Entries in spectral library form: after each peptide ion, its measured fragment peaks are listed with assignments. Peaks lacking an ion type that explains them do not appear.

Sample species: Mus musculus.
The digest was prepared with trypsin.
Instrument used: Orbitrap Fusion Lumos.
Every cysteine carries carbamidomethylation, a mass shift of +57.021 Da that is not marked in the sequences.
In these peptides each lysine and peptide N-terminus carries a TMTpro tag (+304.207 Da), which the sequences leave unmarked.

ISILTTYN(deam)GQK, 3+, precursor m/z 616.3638
618.414 [100] <b3>
451.319 [63] <y1>
505.330 [57] <b2>
751.425 [45] <y4>
136.075 [44] <immonium Y>
731.497 [42] <b4>
418.298 [32] <b1>
636.399 [27] <y3>
600.403 [24] <b3-H2O>
814.534 [24] <b5-H2O>
305.214 [21] <tag ion>
915.581 [19] <b6-H2O>
590.419 [16] <a3>
487.319 [15] <b2-H2O>
832.545 [14] <b5>
579.377 [13] <y2>
914.489 [11] <y5>
734.399 [10] <y4-NH3>
390.303 [8] <a1>
185.092 [7] <internal TT-H2O>
561.368 [5] <y2-H2O>
197.128 [5] <internal LT-H2O>
733.415 [5] <y4-H2O>
619.374 [4] <y3-NH3>
703.502 [3] <a4>
933.593 [3] <b6>
301.114 [3] <internal N(deam)GQ>
173.055 [3] <internal N(deam)G>
1015.535 [2] <y6>
145.061 [2] <internal N(deam)G-CO>
201.123 [2] <internal SI>
215.139 [2] <internal LT>
290.192 [2] <y2++>
173.128 [2] <internal SI-CO>
175.107 [2] <internal TT-CO>
203.102 [1] <internal TT>
Conf.: 0.99